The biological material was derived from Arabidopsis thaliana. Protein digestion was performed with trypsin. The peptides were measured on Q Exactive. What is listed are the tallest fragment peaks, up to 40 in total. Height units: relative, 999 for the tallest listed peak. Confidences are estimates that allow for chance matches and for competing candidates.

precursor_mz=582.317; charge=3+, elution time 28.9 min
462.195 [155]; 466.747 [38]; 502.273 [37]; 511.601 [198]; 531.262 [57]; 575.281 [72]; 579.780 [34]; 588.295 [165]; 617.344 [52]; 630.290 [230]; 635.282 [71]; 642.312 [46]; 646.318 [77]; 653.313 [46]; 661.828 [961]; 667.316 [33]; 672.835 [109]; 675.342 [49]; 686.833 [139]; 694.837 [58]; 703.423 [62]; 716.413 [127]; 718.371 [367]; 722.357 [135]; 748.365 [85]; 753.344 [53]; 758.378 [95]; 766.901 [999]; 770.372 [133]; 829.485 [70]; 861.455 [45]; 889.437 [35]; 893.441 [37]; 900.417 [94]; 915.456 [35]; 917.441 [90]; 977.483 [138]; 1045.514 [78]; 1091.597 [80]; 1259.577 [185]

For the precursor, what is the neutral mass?
Result 1743.929 Da; calc: (m/z − 1.00728) × 3.

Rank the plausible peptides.
VIPIFNENDAISTRR
Estimated confidence: high, 99%

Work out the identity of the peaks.
466.747 = y8^2+, 502.273 = y4-NH3, 511.601 = y13^3+, 531.262 = y9^2+, 579.780 = y10-NH3^2+, 588.295 = y10^2+, 653.313 = y11-NH3^2+, 661.828 = y11^2+, 703.423 = y6, 718.371 = y12^2+, 758.378 = y13-NH3^2+, 766.901 = y13^2+, 915.456 = y8-NH3